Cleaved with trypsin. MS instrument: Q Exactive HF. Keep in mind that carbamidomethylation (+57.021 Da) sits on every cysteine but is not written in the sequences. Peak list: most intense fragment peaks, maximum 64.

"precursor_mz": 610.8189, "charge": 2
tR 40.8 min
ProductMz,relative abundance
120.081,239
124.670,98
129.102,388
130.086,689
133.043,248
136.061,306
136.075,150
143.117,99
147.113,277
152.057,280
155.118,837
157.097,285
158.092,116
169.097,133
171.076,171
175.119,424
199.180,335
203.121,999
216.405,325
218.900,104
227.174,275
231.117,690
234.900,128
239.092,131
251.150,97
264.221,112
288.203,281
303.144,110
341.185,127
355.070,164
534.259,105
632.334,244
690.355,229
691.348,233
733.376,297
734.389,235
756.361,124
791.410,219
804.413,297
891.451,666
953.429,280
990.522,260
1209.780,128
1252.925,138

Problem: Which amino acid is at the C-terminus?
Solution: The residue is arginine (R).

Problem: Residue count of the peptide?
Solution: Number of residues: 12.

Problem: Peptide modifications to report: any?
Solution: No modification to report.

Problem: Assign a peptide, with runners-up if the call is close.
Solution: VMVSATGGTELR
P(correct): 99%
Not ruled out: none

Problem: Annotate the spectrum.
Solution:
a2 203.121
b2 231.117
y9 891.451
y1 175.119
y7 733.376
y8 804.413
y2 288.203
y10 990.522
y6 632.334
y1-NH3 158.092

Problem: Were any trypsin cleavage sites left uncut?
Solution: Missed cleavages: none.

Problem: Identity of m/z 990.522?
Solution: That peak, m/z 990.522, is y10: the last 10 residues (VSATGGTELR), charge 1+.

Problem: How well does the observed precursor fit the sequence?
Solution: From the calculated m/z, 610.8188, an error of +0.1 ppm follows.

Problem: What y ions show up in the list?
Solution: y1, y2, y6, y7, y8, y9 and y10.